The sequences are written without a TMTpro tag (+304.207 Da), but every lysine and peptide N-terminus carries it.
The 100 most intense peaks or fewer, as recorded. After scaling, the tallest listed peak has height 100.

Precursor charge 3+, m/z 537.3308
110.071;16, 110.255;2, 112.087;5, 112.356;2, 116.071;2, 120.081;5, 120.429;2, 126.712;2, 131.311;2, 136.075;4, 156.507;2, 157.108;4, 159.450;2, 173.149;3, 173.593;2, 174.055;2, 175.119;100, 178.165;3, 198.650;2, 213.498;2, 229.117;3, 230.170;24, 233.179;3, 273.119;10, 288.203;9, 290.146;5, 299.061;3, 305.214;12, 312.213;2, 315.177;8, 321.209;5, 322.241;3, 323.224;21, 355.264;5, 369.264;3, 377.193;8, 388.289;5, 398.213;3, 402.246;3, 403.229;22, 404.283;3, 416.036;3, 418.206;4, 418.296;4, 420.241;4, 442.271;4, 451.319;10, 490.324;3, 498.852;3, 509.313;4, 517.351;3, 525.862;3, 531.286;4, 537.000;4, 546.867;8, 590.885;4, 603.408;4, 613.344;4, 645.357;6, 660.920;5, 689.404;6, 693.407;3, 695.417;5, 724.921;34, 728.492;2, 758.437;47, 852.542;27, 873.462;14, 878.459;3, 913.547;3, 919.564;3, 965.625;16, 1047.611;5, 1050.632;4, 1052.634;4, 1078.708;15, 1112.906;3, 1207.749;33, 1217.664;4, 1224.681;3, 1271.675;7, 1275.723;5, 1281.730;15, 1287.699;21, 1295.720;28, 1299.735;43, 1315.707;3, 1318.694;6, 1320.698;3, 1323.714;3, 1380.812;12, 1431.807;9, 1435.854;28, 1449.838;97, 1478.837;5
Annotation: y1 +R 175.119, y2 +D 290.146, y3 +I 403.229, y5 +LE 645.357, y6 +L 758.437, y7 +D 873.462, b1^2+ +K 369.264, b2 +D 852.542, b3 +L 965.625, b4 +L 1078.708, b5 +E 1207.749, b6^2+ +I 660.920, b7 +D 1435.854, y1-H2O 157.108, y2-NH3 273.119, Imm-R-NH3 112.087, cleaved tag 305.214
Rank 1: KDLLEIDR (confidence 99%)
Modifications: only the fixed ones | Formula: C59[13C]14H126N14[15N]4O21 | Precursor mass error: +0.6 ppm | Share of listed intensity explained: 38% | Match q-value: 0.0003 | Measured neutral mass: 1608.971 Da | Stretches of unproven order: none

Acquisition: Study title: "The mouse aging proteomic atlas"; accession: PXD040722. Source species: Mus musculus. Peptides were produced with trypsin as the protease. Tandem mass spectra were obtained on Orbitrap Fusion Lumos.